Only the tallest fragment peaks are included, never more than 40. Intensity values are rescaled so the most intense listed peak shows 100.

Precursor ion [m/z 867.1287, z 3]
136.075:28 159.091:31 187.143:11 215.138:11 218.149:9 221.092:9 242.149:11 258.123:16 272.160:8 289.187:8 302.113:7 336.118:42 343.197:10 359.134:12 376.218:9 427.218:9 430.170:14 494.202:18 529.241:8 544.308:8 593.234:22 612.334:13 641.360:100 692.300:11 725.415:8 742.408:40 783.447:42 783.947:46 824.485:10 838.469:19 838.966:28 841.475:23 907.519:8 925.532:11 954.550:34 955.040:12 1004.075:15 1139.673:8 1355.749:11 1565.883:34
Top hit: YGDWAVTIQPLTDK(+57.02)LVTPPASAAK (confidence 0.75)
Fragment assignments: 136.075 -> Imm-Y, 159.091 -> Imm-W, 187.143 -> TI-CO internal, 215.138 -> TI internal, 218.149 -> y2, 221.092 -> b2, 242.149 -> IQ internal, 258.123 -> WA internal, 272.160 -> y3-NH3, 289.187 -> y3, 302.113 -> DW internal, 336.118 -> b3, 343.197 -> TIQ internal, 359.134 -> GDW internal, 376.218 -> y4, 427.218 -> PLTD internal, 430.170 -> GDWA internal, 544.308 -> y6, 593.234 -> b5, 612.334 -> PLTDK(+57.02) internal, 641.360 -> y7, 692.300 -> b6, 725.415 -> PLTDK(+57.02)L internal, 742.408 -> y8, 783.447 -> y15++, 783.947 -> y15++ M+1, 838.469 -> y16-H2O++, 838.966 -> y16-NH3++, 841.475 -> y9, 954.550 -> y10, 1004.075 -> y19++, 1139.673 -> y11, 1355.749 -> y13, 1565.883 -> y15

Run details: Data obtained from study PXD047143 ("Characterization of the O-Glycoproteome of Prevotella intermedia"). This sample is of Prevotella intermedia ATCC 25611 = DSM 20706 origin. Conditions of this sample: strain: ATCC 25611. Digest: trypsin. Instrument of acquisition: Orbitrap Fusion Lumos.